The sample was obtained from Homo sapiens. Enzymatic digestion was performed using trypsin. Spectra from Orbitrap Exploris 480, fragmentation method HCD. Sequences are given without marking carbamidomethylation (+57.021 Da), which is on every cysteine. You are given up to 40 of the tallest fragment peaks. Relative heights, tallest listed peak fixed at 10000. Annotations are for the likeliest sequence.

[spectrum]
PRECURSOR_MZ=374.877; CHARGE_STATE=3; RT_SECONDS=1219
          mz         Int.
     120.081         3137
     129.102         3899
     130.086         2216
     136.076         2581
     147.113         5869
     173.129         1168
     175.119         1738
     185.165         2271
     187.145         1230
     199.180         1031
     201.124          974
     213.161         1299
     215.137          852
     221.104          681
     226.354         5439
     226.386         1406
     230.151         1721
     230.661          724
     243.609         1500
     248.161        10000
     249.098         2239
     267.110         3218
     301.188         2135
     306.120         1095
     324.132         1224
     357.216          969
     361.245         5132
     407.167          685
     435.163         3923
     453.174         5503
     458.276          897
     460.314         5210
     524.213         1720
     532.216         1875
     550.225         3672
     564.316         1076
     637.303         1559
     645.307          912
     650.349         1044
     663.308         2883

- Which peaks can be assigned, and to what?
  - y(1) +K, 147.113
- y(2) +T, 248.161
- y(3) +I, 361.245
- y(4) +V, 460.314
- y(4)^2, 230.661
- b(2) +EH, 267.110
- b(3) +G, 324.132
- b(4) +E, 453.174
- b(5) +P, 550.225
- b(6) +L, 663.308
- y(1)-18, 129.102
- y(1)-17, 130.086
- y(2)-18, 230.151
- b(2)-18, 249.098
- b(3)-18, 306.120
- b(4)-18, 435.163
- b(5)-18, 532.216
- int. LV-28, 185.165
- int. IT-28, 187.145
- int. LV, 213.161
- int. IT, 215.137

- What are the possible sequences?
  EHGEPLVITK (confident)